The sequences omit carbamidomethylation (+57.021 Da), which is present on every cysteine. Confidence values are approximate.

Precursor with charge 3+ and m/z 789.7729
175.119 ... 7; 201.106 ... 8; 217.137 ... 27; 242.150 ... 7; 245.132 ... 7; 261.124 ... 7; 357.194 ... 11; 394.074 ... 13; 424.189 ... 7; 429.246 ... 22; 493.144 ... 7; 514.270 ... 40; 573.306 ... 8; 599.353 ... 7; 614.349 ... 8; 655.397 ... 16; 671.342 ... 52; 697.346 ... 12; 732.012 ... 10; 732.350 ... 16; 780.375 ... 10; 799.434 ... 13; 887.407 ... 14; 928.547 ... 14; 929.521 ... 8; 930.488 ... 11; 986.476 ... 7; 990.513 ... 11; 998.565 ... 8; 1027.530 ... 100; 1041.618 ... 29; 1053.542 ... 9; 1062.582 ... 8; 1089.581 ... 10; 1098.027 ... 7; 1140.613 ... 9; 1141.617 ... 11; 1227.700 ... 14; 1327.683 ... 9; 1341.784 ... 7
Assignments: 671.342 (y5), 799.434 (y6 +K), 930.488 (y7 +M), 1027.530 (y8 +P), 514.270 (y8(2+)), 1140.613 (y9 +I), 245.132 (b2 +ML), 573.306 (b5 +QSI), 1041.618 (b9), 1227.700 (b10 +W), 614.349 (b10(2+)), 217.137 (a2), 242.150 (internal-LQ), 261.124 (internal-PY), 357.194 (internal-PMK), 424.189 (internal-PYY), 780.375 (internal-PMKPYY), 1141.617 (y9 iso1)
Best match: MLQSIIKNIWIPMKPYYTK, 0.90
Calculated mass: 2366.2895 Da; Precursor error: +3.1 ppm; Intensity explained: 62%; Cleavages seen: 8 of 18; Organism: Homo sapiens; Measured neutral mass: 2366.297 Da

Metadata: Sample species: Homo sapiens. The digesting enzyme was trypsin. The technique used to fragment the peptides was HCD.